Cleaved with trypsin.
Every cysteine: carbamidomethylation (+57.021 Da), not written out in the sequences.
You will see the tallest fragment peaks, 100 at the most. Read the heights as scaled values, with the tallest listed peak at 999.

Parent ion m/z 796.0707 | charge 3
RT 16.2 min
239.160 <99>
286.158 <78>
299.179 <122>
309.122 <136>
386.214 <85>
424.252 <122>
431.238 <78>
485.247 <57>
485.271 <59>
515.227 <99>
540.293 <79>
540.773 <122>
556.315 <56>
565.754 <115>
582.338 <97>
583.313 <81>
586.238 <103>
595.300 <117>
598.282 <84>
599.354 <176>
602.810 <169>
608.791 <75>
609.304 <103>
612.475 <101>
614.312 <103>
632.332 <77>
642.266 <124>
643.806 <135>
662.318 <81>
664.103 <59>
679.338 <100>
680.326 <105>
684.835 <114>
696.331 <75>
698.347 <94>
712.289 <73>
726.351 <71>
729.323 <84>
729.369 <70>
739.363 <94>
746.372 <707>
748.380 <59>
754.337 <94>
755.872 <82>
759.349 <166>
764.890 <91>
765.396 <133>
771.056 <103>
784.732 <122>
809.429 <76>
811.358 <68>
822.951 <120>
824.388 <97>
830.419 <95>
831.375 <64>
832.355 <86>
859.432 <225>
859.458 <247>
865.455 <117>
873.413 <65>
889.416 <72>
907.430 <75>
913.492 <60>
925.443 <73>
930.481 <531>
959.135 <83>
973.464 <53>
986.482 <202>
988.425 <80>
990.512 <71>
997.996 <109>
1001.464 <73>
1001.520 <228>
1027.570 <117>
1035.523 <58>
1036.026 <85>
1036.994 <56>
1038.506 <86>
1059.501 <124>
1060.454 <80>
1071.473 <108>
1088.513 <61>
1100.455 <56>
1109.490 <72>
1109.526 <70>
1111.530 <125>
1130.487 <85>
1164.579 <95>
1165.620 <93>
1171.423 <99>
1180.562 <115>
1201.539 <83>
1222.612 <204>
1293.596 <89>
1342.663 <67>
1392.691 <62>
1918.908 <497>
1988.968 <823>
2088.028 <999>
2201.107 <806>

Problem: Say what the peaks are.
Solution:
y5 632.332
y6 +N 746.372
y7 +I 859.458
y8 +A 930.481
y9 +A 1001.520
y10 +Y 1164.579
y12 +DL 1392.691
y18 1988.968
y19 +V 2088.028
y20 +L 2201.107
b6 556.315
b9 +ATH 865.455
b11 +ED 1109.526
b12 +L 1222.612
y4-18 485.271
y5-18 614.312
y16-17^2+ 907.430
y18-17^2+ 986.482
y19-18^2+ 1035.523
b12-18^2+ 602.810
b13-17^2+ 684.835
b15-17^2+ 755.872
b21-18^2+ 1111.530
y19-18^2+ 13C 1036.026

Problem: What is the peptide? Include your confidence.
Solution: GQLVASATHEDLYAAINEVEQK [almost certain]

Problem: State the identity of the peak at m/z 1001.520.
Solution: The peak at m/z 1001.520 is assigned to y9, which represents the last 9 residues (AAINEVEQK), charge 1+.

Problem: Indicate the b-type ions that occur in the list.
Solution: b6, b9, b11 and b12.

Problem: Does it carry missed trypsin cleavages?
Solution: No site was missed.